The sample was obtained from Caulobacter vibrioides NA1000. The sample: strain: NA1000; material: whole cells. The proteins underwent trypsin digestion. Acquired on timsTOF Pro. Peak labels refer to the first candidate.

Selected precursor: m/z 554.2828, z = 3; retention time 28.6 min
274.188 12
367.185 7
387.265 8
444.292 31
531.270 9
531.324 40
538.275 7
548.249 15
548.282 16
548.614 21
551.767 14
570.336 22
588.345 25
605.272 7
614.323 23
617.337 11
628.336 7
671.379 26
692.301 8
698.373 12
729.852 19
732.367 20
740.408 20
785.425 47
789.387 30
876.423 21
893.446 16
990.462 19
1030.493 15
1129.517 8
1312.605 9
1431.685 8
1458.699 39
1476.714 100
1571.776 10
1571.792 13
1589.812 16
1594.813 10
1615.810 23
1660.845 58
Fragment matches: none made
Peptide candidates: no peptide assigned
Observed mass: 1659.827 Da